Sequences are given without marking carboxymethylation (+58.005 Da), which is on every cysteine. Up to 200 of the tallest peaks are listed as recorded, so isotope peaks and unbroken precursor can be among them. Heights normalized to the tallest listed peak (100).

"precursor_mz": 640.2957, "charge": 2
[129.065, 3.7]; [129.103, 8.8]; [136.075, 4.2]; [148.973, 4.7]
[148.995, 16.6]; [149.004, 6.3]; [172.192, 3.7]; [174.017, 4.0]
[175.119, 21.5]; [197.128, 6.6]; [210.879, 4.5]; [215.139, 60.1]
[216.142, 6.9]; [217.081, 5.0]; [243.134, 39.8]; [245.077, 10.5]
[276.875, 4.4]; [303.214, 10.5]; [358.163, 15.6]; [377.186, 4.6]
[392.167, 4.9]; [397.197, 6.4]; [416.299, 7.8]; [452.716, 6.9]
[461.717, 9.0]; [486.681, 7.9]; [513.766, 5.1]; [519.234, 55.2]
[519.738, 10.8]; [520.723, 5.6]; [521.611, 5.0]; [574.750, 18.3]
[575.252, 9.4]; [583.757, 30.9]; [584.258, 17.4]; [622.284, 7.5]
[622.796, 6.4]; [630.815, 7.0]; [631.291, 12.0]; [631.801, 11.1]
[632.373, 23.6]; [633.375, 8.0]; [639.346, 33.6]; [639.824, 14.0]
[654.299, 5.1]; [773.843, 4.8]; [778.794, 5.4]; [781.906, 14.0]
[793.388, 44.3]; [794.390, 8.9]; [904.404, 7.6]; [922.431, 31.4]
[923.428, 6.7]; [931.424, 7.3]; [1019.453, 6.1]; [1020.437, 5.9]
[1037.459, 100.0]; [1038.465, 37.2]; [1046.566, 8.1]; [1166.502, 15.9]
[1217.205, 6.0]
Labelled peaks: 175.119 y_1, 303.214 y_2, 416.299 y_3, 632.373 y_5, 793.388 y_6, 397.197 y_6++, 922.431 y_7, 461.717 y_7++, 1037.459 y_8, 519.234 y_8++, 1166.502 y_9, 583.757 y_9++, 243.134 b_2, 358.163 b_3, 452.716 y_7-H2O++, 1019.453 y_8-H2O, 1020.437 y_8-NH3, 574.750 y_9-H2O++, 215.139 a_2, 631.291 p-H2O++, 217.081 int(SE), 245.077 int(ED), 216.142 a_2 isotope, 519.738 y_8++ isotope, 575.252 y_9-H2O++ isotope, 584.258 y_9++ isotope, 633.375 y_5 isotope, 794.390 y_6 isotope, 923.428 y_7 isotope, 1038.465 y_8 isotope
Putative peptide: LEDECSELKR, 0.99
Mods: only the fixed ones; Elemental formula: C51H86N14O22S; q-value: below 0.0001

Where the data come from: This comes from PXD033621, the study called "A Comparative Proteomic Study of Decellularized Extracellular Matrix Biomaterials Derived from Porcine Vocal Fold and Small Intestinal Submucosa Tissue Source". Sample organism: Sus scrofa. Conditions of this sample: material: vocal fold; treatment: decellularized. Cleaved with trypsin. Instrument = Orbitrap Fusion.